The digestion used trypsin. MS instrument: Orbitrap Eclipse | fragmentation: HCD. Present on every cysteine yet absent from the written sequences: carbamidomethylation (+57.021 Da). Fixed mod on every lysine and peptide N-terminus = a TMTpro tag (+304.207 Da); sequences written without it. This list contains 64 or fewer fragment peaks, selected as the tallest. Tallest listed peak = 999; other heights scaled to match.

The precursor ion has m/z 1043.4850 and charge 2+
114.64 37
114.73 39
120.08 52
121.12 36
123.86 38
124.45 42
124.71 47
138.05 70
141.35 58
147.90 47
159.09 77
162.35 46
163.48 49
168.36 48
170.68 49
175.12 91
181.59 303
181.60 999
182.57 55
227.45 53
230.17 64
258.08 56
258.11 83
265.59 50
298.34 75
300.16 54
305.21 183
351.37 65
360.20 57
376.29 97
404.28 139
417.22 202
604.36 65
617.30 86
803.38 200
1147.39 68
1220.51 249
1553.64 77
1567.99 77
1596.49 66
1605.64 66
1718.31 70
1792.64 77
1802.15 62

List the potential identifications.
VEAFDCQEWAEGQGR - 0.99

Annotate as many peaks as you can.
m/z 120.08: Imm-F
m/z 159.09: Imm-W
m/z 175.12: y(1)
m/z 258.11: internal AEG
m/z 305.21: whole tag
m/z 360.20: y(3)
m/z 376.29: a(1)
m/z 404.28: b(1)
m/z 417.22: y(4)
m/z 604.36: b(3)
m/z 617.30: y(6)
m/z 803.38: y(7)
m/z 1220.51: y(10)
m/z 1553.64: y(13)

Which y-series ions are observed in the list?
y1, y3, y4, y6, y7, y10 and y13.